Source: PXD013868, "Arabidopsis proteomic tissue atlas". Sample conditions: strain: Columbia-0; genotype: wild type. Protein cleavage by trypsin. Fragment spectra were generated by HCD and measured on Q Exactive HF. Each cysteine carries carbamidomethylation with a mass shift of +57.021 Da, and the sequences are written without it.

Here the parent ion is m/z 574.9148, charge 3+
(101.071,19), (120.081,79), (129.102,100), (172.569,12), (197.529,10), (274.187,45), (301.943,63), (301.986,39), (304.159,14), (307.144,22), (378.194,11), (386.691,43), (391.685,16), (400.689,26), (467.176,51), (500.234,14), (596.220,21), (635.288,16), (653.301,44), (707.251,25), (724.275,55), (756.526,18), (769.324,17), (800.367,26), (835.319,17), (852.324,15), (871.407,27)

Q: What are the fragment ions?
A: [(307.144, "y2"), (467.176, "y3"), (596.220, "y4"), (724.275, "y5"), (852.324, "y6"), (653.301, "b5"), (800.367, "b6"), (400.689, "b6^2"), (871.407, "b7"), (500.234, "b8^2"), (129.102, "y1-H2O"), (707.251, "y5-NH3"), (835.319, "y6-NH3"), (635.288, "b5-H2O"), (391.685, "b6-H2O^2"), (101.071, "imm. Q"), (120.081, "imm. F")]

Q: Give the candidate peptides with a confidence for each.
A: HREETFAQQECCK (99%)

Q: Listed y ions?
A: y2, y3, y4, y5 and y6.

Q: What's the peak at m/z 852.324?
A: m/z 852.324 is labelled y6, which refers to the last 6 residues (QQECCK), charge 1+.

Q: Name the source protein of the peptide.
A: Tetratricopeptide repeat (TPR)-like superfamily protein (At3g63095, A8MRN4), residues 190 to 202 (other genes whose proteins hold it: 3).

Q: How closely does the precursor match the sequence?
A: The deviation from the calculated m/z of 574.9156 is -1.4 ppm.